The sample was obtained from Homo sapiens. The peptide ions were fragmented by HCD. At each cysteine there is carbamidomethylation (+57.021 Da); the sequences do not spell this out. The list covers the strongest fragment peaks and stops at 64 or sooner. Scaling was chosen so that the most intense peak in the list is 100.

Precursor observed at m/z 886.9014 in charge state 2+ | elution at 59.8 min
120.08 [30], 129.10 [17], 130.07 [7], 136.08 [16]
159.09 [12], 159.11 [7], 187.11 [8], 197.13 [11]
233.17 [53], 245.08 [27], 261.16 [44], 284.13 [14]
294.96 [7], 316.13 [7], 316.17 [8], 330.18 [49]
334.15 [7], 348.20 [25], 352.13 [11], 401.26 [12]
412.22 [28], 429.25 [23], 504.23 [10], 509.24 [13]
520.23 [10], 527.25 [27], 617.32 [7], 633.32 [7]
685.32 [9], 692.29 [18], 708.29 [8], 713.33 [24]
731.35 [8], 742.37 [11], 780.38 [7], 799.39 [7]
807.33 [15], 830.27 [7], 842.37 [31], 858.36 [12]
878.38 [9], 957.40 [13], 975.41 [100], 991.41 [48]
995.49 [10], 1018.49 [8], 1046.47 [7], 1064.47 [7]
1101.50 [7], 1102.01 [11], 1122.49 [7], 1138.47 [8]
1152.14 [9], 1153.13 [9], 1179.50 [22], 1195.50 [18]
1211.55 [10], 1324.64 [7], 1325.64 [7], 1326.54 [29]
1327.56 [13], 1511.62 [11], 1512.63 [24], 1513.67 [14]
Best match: IFSVM(ox)GFPADKDWED
Confidence: secure, 99%
Mods: oxidation on M5
Mass error: +6.7 ppm
Intensity explained: 63%
Protein match: Cyclin-dependent kinase 19 (CDK19, Q9BWU1)
Observed mass: 1771.788 Da
Residues the ladder does not order: I1-F2, P8-A9, K11-D12, W13-D15
Explained peaks: 975.41 (y8); 233.17 (a2); 330.18 (b3-H2O); 261.16 (b2); 120.08 (immonium F); 1326.54 (y11); 412.22 (int PADK); 245.08 (y2-H2O); 527.25 (int PADKD); 348.20 (b3); 1512.63 (y13); 713.33 (int PADKDW); 429.25 (b4-H2O); 1179.50 (y10); 692.29 (y5); 807.33 (y6); 284.13 (int PAD); 957.40 (y8-H2O); 159.09 (immonium W); 352.13 (int M(ox)GF); 878.38 (prec-NH3^2); 187.11 (int SV); 316.17 (int FPA); 1122.49 (y9); 633.32 (b6-H2O); 1325.64 (b12 13C); 334.15 (int SVM(ox)); 316.13 (int WE); 1324.64 (b12); 780.38 (b7-H2O); 159.11 (int SV-CO)